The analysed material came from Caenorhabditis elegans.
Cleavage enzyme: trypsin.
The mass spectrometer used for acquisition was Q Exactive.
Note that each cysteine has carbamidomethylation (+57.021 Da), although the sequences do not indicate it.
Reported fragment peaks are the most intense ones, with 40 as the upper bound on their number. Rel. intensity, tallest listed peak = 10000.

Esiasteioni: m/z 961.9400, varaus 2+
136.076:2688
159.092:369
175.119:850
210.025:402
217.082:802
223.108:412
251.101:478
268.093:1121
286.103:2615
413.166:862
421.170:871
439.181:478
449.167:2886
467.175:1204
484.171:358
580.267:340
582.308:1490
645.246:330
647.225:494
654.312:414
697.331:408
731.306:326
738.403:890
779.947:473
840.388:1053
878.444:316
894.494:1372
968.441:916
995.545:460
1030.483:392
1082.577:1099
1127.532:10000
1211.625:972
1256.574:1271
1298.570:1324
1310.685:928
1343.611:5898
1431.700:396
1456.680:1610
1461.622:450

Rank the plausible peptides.
DTSYISEPWFDMYLR, 0.99

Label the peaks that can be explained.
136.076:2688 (immonium Y)
159.092:369 (immonium W)
175.119:850 (y1)
210.025:402 (unassigned)
217.082:802 (b2)
223.108:412 (int(SY-CO))
251.101:478 (int(SY))
268.093:1121 (unassigned)
286.103:2615 (b3-H2O)
413.166:862 (unassigned)
421.170:871 (unassigned)
439.181:478 (a4)
449.167:2886 (b4-H2O)
467.175:1204 (b4)
484.171:358 (unassigned)
580.267:340 (b5)
582.308:1490 (y4)
645.246:330 (unassigned)
647.225:494 (unassigned)
654.312:414 (unassigned)
697.331:408 (y5)
731.306:326 (unassigned)
738.403:890 (unassigned)
779.947:473 (unassigned)
840.388:1053 (unassigned)
878.444:316 (unassigned)
894.494:1372 (unassigned)
968.441:916 (unassigned)
995.545:460 (unassigned)
1030.483:392 (y7)
1082.577:1099 (unassigned)
1127.532:10000 (y8)
1211.625:972 (unassigned)
1256.574:1271 (y9)
1298.570:1324 (unassigned)
1310.685:928 (unassigned)
1343.611:5898 (y10)
1431.700:396 (unassigned)
1456.680:1610 (y11)
1461.622:450 (unassigned)

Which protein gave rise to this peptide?
Calponin-homology (CH) domain-containing protein (cpt-2, G5ECS9), residues 101 to 115.